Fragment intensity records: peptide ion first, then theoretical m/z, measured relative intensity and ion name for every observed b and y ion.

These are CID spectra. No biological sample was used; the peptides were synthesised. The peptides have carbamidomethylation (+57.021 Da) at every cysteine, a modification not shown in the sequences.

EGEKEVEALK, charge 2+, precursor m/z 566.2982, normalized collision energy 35
260.197;8 = y(2)
331.234;38 = y(3)
408.745;15 = y(7)++
444.209;8 = b(4)
460.277;23 = y(4)
473.266;15 = y(8)++
493.245;8 = b(9)++
501.777;100 = y(9)++
559.345;23 = y(5)
672.320;8 = b(6)
688.388;54 = y(6)
801.362;15 = b(7)
816.483;23 = y(7)
872.400;15 = b(8)
985.484;38 = b(9)
1002.547;8 = y(9)

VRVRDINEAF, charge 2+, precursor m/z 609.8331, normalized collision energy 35
237.123;5 = y(2)
256.177;11 = b(2)
313.690;72 = b(5)++
355.245;4 = b(3)
366.166;3 = y(3)
370.232;3 = b(6)++
427.254;25 = b(7)++
480.209;2 = y(4)
482.248;2 = y(8)++
491.775;100 = b(8)++
511.346;12 = b(4)
527.294;56 = b(9)++
560.299;5 = y(9)++
593.293;21 = y(5)
626.373;42 = b(5)
739.457;2 = b(6)
853.500;2 = b(7)
864.421;4 = y(7)
963.489;14 = y(8)

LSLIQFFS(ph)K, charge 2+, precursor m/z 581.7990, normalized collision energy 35
201.123;30 = b(2)
304.628;3 = y(4)++
314.111;43 = y(2)
368.657;2 = y(5)++
427.292;56 = b(4)
461.180;27 = y(3)
481.741;53 = y(7)++
525.257;22 = y(8)++
555.350;45 = b(5)
608.248;68 = y(4)
702.419;17 = b(6)
736.307;31 = y(5)
849.391;100 = y(6)
962.475;72 = y(7)
1016.485;2 = b(8)
1049.507;18 = y(8)

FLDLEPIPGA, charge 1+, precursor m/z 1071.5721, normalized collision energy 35
376.187;2 = b(3)
454.266;14 = y(5)
489.271;1 = b(4)
583.309;2 = y(6)
618.313;15 = b(5)
715.366;9 = b(6)
828.450;100 = b(7)
925.503;2 = b(8)
982.524;6 = b(9)

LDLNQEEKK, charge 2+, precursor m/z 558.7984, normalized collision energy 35
229.118;6 = b(2)
275.208;12 = y(2)
342.202;3 = b(3)
388.201;5 = y(6)++
404.250;4 = y(3)
444.743;100 = y(7)++
456.245;4 = b(4)
485.746;4 = b(8)++
502.256;29 = y(8)++
533.293;13 = y(4)
584.304;2 = b(5)
661.352;10 = y(5)
713.346;5 = b(6)
775.394;16 = y(6)
842.389;7 = b(7)
888.479;11 = y(7)
970.484;4 = b(8)
1003.505;3 = y(8)

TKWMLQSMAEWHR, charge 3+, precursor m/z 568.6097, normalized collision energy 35
175.119;2 = y(1)
230.150;7 = b(2)
312.178;2 = y(2)
349.672;1 = y(5)++
415.192;2 = y(6)++
416.229;4 = b(3)
438.226;2 = b(7)++
458.708;3 = y(7)++
498.257;9 = y(3)
503.746;3 = b(8)++
522.738;3 = y(8)++
539.265;3 = b(9)++
547.270;6 = b(4)
579.280;4 = y(9)++
627.300;8 = y(4)
644.800;13 = y(10)++
660.354;3 = b(5)
696.826;2 = b(11)++
698.337;14 = y(5)
737.840;100 = y(11)++
765.355;4 = b(12)++
788.412;3 = b(6)
829.377;3 = y(6)
875.444;3 = b(7)
916.409;7 = y(7)
1006.485;1 = b(8)
1044.468;2 = y(8)

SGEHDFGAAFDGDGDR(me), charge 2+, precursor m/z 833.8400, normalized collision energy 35
304.162;2 = y(2)
361.183;50 = y(3)
411.162;19 = b(4)
433.686;1 = y(8)++
436.680;2 = b(9)++
469.204;1 = y(9)++
476.210;3 = y(4)
510.215;3 = b(10)++
526.189;52 = b(5)
533.231;90 = y(5)
567.728;2 = b(11)++
571.249;2 = y(11)++
596.239;2 = b(12)++
628.763;7 = y(12)++
648.258;34 = y(6)
653.752;2 = b(13)++
673.258;51 = b(6)
682.263;7 = b(14)++
697.292;88 = y(13)++
730.279;18 = b(7)
739.776;7 = b(15)++
761.813;8 = y(14)++
790.324;22 = y(15)++
795.327;50 = y(7)
801.316;69 = b(8)
866.364;63 = y(8)
872.353;45 = b(9)
937.401;31 = y(9)
994.422;100 = y(10)
1019.422;22 = b(10)
1134.449;72 = b(11)
1141.491;76 = y(11)
1191.470;4 = b(12)
1256.518;49 = y(12)
1306.497;43 = b(13)
1363.519;3 = b(14)
1393.577;3 = y(13)
1478.546;19 = b(15)
1522.619;2 = y(14)

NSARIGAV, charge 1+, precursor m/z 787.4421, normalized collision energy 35
273.119;12 = b(3)
359.229;12 = y(4)
429.220;100 = b(4)
515.330;23 = y(5)
542.305;22 = b(5)
586.367;35 = y(6)
599.326;24 = b(6)
670.363;75 = b(7)
673.399;31 = y(7)

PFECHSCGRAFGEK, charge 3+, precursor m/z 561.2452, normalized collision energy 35
240.626;2 = y(4)++
245.128;11 = b(2)
276.155;17 = y(2)
333.177;3 = y(3)
336.134;2 = b(5)++
374.171;8 = b(3)
379.650;1 = b(6)++
382.706;2 = y(7)++
459.665;1 = b(7)++
462.721;4 = y(8)++
480.245;5 = y(4)
488.176;4 = b(8)++
506.237;17 = y(9)++
534.202;14 = b(4)
566.227;2 = b(9)++
574.767;14 = y(10)++
601.745;2 = b(10)++
654.782;39 = y(11)++
671.261;6 = b(5)
675.279;4 = b(11)++
703.790;5 = b(12)++
707.383;2 = y(6)
719.304;100 = y(12)++
758.293;2 = b(6)
764.405;3 = y(7)
768.311;49 = b(13)++
792.838;69 = y(13)++
924.436;2 = y(8)
975.345;11 = b(8)
1011.468;2 = y(9)

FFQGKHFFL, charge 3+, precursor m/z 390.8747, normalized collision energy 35
132.102;13 = y(1)
279.170;9 = y(2)
295.144;24 = b(2)
304.663;2 = b(5)++
346.200;3 = y(5)++
373.193;31 = b(6)++
374.711;9 = y(6)++
423.203;4 = b(3)
438.740;54 = y(7)++
446.727;26 = b(7)++
480.224;1 = b(4)
512.274;100 = y(8)++
520.261;52 = b(8)++
745.378;9 = b(6)
748.414;2 = y(6)
892.446;1 = b(7)

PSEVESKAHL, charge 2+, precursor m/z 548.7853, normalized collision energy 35
185.092;9 = b(2)
269.161;12 = y(2)
278.166;1 = y(5)++
314.135;22 = b(3)
340.198;9 = y(3)
342.687;1 = y(6)++
392.222;3 = y(7)++
413.203;25 = b(4)
414.709;6 = b(8)++
456.743;11 = y(8)++
468.293;7 = y(4)
483.238;100 = b(9)++
500.259;21 = y(9)++
542.246;10 = b(5)
555.325;12 = y(5)
629.278;4 = b(6)
684.367;40 = y(6)
757.373;6 = b(7)
783.436;31 = y(7)
828.410;10 = b(8)
912.479;18 = y(8)
999.511;13 = y(9)

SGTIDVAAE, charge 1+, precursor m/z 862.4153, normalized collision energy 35
389.203;4 = y(4)
474.219;9 = b(5)
504.230;7 = y(5)
573.288;38 = b(6)
617.314;4 = y(6)
644.325;64 = b(7)
715.362;100 = b(8)
718.362;1 = y(7)

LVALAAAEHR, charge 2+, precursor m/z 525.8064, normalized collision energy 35
175.119;11 = y(1)
213.160;22 = b(2)
284.197;35 = b(3)
292.151;3 = y(5)++
312.178;21 = y(2)
327.670;16 = y(6)++
384.212;14 = y(7)++
397.281;13 = b(4)
419.730;100 = y(8)++
438.751;3 = b(9)++
441.220;23 = y(3)
468.318;36 = b(5)
469.264;38 = y(9)++
512.258;39 = y(4)
539.355;6 = b(6)
583.295;73 = y(5)
610.392;9 = b(7)
654.332;88 = y(6)
739.435;8 = b(8)
767.416;25 = y(7)
838.453;52 = y(8)
876.494;10 = b(9)
937.521;1 = y(9)